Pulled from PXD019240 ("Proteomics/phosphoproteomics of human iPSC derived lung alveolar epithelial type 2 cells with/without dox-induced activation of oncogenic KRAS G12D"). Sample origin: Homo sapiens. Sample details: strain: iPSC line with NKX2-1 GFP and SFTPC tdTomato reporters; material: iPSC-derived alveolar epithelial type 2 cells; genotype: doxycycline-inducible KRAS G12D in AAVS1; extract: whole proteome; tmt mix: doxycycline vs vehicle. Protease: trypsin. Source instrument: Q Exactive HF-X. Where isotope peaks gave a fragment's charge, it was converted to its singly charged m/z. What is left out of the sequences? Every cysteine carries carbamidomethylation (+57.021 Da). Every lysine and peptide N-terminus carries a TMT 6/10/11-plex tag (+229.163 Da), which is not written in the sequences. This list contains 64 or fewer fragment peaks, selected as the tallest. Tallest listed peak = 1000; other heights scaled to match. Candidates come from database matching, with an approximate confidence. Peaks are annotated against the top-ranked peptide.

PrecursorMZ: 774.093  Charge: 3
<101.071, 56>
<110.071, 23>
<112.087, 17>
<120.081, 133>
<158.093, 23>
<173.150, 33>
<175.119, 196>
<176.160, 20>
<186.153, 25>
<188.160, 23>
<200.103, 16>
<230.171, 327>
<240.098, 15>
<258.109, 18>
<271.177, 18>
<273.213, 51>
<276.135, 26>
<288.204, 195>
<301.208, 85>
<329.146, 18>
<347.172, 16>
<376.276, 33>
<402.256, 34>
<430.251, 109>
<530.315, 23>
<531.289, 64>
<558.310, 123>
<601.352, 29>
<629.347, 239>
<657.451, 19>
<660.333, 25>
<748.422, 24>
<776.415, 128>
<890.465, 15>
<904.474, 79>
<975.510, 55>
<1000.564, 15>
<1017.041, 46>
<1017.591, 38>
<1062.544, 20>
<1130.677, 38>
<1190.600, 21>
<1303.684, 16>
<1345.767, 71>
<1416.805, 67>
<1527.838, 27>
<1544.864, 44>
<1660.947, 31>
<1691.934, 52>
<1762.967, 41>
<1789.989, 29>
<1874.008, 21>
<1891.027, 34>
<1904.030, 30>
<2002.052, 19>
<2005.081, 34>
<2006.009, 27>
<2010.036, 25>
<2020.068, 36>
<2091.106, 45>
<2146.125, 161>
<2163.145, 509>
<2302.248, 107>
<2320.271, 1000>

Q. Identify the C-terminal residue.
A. Arginine, symbol R.

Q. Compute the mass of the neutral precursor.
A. That works out to 2319.257 Da: (m/z − 1.00728) × 3.

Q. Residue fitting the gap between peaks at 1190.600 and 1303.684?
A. Gap of 113.084 observed, consistent with residue mass 113.084 for leucine or isoleucine (L/I).

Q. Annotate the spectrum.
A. 175.119 y1 +R; 288.204 y2 +L; 531.289 y4 +NE; 660.333 y5 +E; 1017.591 y6 +K; 1130.677 y7 +I; 1345.767 y9 +SQ; 1416.805 y10 +A; 1544.864 y11 +Q; 1691.934 y12 +F; 1762.967 y13 +A; 1891.027 y14 +Q; 2020.068 y15 +E; 301.208 b1 +A; 430.251 b2 +E; 558.310 b3 +Q; 629.347 b4 +A; 776.415 b5 +F; 904.474 b6 +Q; 975.510 b7 +A; 1062.544 b8 +S; 1190.600 b9 +Q; 1303.684 b10 +I; 1660.947 b11 +K; 1789.989 b12 +E; 1904.030 b13 +N; 1017.041 b14^2+ +E; 158.093 y1-NH3; 271.177 y2-NH3; 1000.564 y6-NH3; 1527.838 y11-NH3; 1874.008 y14-NH3; 2002.052 y15-H2O; 273.213 a1; 402.256 a2; 530.315 a3; 601.352 a4; 748.422 a5; 2320.271 parent; 200.103 int(QA); 240.098 int(EQ-H2O); 258.109 int(EQ); 276.135 int(FQ); 329.146 int(EQA); 347.172 int(QAF); 101.071 Q immonium; 112.087 R-NH3 immonium; 120.081 F immonium; 230.171 intact tag

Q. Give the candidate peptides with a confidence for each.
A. AEQAFQASQIKENELR
P(correct): 0.99

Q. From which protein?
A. Centromere protein F (CENPF, P49454), residues 463 to 478.

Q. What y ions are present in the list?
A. y1, y2, y4, y5, y6, y7, y9, y10, y11, y12, y13, y14 and y15.

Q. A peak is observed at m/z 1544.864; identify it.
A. That's y11 at m/z 1544.864, in other words the last 11 residues (QASQIKENELR), charge 1+.

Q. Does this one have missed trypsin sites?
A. Yes: after K11 (1 in all).